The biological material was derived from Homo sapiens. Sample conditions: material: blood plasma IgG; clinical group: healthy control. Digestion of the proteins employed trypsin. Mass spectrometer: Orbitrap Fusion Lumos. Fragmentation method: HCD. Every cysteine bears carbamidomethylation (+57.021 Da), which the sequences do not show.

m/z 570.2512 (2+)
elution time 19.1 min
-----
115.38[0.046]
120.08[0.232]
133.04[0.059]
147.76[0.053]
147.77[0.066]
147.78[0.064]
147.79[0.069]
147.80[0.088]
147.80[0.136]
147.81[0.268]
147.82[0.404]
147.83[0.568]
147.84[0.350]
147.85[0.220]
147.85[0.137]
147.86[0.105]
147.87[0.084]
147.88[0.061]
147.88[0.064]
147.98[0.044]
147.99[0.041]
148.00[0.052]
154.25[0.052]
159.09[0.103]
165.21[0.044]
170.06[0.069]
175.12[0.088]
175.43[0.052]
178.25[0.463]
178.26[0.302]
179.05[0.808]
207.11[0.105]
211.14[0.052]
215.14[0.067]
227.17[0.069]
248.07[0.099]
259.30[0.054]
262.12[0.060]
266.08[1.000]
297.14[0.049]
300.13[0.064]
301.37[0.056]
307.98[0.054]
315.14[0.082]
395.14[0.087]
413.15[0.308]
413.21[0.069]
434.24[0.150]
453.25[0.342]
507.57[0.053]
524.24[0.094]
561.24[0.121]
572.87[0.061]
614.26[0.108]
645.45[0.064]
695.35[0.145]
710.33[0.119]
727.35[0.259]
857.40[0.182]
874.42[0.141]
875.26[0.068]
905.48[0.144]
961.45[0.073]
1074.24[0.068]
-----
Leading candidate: WQQGNIFSC [99%]
Chemical formula: C50H70N14O15S
Theoretical neutral mass: 1138.4866 Da
Precursor error: +1.1 ppm
Intensity explained: 41%
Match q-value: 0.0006
Precursor neutral mass: 1138.488 Da
Order not shown by the fragments: W1-Q2, Q3-N5
Ions assigned: 120.08 is imm F, 133.04 is imm C(cam), 159.09 is imm W, 179.05 is y1, 248.07 is y2-H2O, 266.08 is y2, 297.14 is b2-H2O, 300.13 is internal QGN, 315.14 is b2, 395.14 is y3-H2O, 413.15 is y3, 413.21 is internal QGNI, 561.24 is p-H2O²⁺, 614.26 is b5, 710.33 is b6-NH3, 727.35 is b6, 857.40 is b7-NH3, 874.42 is b7, 961.45 is b8